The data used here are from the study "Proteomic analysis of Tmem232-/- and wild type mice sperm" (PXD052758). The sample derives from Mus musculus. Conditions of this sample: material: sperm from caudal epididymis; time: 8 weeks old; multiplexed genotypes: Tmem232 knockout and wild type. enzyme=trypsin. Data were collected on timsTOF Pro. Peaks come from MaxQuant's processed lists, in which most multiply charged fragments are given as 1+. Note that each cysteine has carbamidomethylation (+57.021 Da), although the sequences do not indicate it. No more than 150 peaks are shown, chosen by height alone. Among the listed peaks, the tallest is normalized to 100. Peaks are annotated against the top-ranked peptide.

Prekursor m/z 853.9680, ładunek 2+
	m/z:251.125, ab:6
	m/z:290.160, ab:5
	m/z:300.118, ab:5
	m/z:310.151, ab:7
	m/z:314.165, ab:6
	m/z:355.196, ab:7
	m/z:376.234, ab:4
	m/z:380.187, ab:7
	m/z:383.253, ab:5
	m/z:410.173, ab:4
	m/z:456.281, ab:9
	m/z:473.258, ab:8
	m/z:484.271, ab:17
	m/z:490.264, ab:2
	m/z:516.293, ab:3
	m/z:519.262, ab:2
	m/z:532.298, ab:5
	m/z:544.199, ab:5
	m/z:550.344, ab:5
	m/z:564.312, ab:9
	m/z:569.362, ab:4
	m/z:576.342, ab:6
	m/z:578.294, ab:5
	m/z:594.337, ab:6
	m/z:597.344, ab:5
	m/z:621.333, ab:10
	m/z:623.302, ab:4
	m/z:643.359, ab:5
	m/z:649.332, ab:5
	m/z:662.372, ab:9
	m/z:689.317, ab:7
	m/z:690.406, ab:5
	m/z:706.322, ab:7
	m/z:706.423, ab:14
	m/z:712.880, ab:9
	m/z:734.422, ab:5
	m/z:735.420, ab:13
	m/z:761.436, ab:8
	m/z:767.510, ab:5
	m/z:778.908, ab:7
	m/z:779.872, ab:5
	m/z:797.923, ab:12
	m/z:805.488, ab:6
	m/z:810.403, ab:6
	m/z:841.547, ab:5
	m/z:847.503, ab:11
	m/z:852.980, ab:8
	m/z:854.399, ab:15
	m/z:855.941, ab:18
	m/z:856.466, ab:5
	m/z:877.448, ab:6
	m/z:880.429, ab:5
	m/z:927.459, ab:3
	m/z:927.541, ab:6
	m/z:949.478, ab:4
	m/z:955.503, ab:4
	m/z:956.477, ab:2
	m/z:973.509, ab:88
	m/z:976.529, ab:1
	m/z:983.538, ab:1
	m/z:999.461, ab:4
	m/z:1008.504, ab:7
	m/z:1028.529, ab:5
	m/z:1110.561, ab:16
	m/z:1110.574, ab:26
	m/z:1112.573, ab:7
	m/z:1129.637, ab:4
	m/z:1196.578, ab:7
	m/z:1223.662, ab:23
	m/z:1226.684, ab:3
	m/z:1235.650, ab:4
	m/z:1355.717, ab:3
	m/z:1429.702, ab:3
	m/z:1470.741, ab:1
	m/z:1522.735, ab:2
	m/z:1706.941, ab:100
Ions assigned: y6 662.372; y7 761.436; y9 973.509; y10 1110.574; y11 1223.662; b5 484.271; b7 734.422; y9-H2O 955.503; y9-NH3 956.477; a5 456.281; a7 706.423; parent 1706.941
Possible peptides:
* IGLAELHPDVFATAPR, fairly confident, 90%
Elemental formula: C78H123N21O22
Precursor mass error: +3.7 ppm
Intensity explained: 45%
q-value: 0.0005
Protein: Large ribosomal subunit protein uL4m (Mrpl4, Q9DCU6)
Taxon: Mus musculus
Order taken from the database: I1-E5, P8-D9, F11-R16